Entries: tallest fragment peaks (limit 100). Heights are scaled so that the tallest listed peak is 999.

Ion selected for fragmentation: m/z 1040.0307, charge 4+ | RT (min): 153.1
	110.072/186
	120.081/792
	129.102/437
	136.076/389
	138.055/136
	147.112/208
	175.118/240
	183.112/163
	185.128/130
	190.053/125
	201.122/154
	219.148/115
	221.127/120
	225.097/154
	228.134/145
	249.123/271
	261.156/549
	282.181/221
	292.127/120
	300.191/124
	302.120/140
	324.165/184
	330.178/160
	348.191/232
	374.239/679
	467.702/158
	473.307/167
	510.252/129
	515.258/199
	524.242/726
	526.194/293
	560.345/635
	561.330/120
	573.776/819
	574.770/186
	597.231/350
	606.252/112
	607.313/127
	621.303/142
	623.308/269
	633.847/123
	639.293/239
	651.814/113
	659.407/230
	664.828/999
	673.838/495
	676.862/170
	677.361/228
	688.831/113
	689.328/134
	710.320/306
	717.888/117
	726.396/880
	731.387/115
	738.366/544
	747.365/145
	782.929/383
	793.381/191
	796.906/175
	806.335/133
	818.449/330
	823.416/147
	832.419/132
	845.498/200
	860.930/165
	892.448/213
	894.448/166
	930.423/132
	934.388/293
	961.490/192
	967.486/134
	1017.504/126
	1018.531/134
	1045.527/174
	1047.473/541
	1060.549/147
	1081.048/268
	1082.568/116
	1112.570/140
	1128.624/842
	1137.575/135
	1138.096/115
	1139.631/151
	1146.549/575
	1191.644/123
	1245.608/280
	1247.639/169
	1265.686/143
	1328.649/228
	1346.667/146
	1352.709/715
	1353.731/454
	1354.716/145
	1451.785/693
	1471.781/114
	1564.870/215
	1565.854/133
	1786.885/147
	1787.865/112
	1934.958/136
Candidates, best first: {"SEC(cam)TKAEQLVVTFVAGYIAGVFC(triox)AIVSHPADSVVSVLNK": 0.90}
Elemental formula: C184H294N46O59S2
Monoisotopic mass: 4156.0861 Da
Error: +1.8 ppm
Bond coverage: 29 of 38
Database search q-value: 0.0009
Species: Mus musculus
Precursor neutral mass: 4156.094 Da
Stretches of unproven order: S1-K5, A6-E7, G20-V21, P29-D31, S32-V33
Peak assignments:
| m/z | ion |
|---|---|
| 147.11 | y1 |
| 261.16 | y2 |
| 374.24 | y3 |
| 473.31 | y4 |
| 560.35 | y5 |
| 659.41 | y6 |
| 845.50 | y8 |
| 1128.62 | y11 |
| 1265.69 | y12 |
| 1352.71 | y13 |
| 676.86 | y13++ |
| 1451.79 | y14 |
| 726.40 | y14++ |
| 1564.87 | y15 |
| 782.93 | y15++ |
| 818.45 | y16++ |
| 1786.89 | y17 |
| 967.49 | y18++ |
| 1045.53 | y20++ |
| 1081.05 | y21++ |
| 1137.58 | y22++ |
| 1247.64 | y24++ |
| 606.25 | b5 |
| 806.34 | b7 |
| 934.39 | b8 |
| 467.70 | b8++ |
| 1047.47 | b9 |
| 524.24 | b9++ |
| 1146.55 | b10 |
| 573.78 | b10++ |
| 1245.61 | b11 |
| 623.31 | b11++ |
| 1346.67 | b12 |
| 673.84 | b12++ |
| 747.37 | b13++ |
| 796.91 | b14++ |
| 832.42 | b15++ |
| 860.93 | b16++ |
| 1112.57 | b21++ |
| 129.10 | y1-H2O |
| 717.89 | y14-NH3++ |
| 1328.65 | b12-H2O |
| 664.83 | b12-H2O++ |
| 738.37 | b13-H2O++ |
| 823.42 | b15-H2O++ |
| 183.11 | internal VT-H2O |
| 185.13 | internal IA |
| 201.12 | internal VT |
| 221.13 | internal TF-CO |
| 225.10 | internal SH |
| 228.13 | internal LN |
| 249.12 | internal TF |
| 282.18 | internal VVT-H2O |
| 292.13 | internal AGY |
| 300.19 | internal VVT |
| 324.17 | internal VSH |
| 330.18 | internal VTF-H2O |
| 348.19 | internal VTF |
| 110.07 | H immonium |
| 120.08 | F immonium |
| 136.08 | Y immonium |
| 677.36 | y13++ iso1 |

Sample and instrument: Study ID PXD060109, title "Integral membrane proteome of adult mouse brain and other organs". Sample organism: Mus musculus. Recorded for this sample: genotype: wild type; material: lung; extract: integral membrane fraction (carbonate-extracted); time: adult. Proteins were subjected to digestion with trypsin.